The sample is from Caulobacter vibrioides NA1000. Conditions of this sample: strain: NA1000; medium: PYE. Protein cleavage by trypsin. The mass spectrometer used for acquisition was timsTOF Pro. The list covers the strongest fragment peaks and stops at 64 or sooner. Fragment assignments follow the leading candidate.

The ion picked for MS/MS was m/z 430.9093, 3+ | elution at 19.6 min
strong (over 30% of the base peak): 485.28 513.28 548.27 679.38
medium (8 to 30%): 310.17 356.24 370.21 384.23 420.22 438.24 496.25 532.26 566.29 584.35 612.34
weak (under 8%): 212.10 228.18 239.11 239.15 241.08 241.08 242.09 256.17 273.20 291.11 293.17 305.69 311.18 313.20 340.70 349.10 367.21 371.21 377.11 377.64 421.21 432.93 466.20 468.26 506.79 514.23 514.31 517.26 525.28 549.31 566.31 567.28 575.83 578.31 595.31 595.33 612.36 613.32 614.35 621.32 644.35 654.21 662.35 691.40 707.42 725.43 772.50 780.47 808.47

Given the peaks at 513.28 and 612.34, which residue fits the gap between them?
The spacing comes out at 99.06. That corresponds to valine (V), residue mass 99.07.

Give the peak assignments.
310.17  y2
438.24  y3
566.29  y4
679.38  y5
384.23  b3
513.28  b4
612.34  b5
725.43  b6
420.22  y3-H2O
421.21  y3-NH3
662.35  y5-NH3
239.15  b2-NH3
367.21  b3-NH3
496.25  b4-NH3
595.31  b5-NH3
707.42  b6-H2O
228.18  a2
356.24  a3
485.28  a4
584.35  a5
370.21  internal LQQ

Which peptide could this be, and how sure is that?
RVQEVLQQYK
Estimated probability: 0.99
Not ruled out: none

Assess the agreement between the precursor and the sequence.
The calculated m/z is 430.9103, so the error is -2.4 ppm.

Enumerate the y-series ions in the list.
y2, y3, y4 and y5.

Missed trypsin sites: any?
After R1; 1 in total.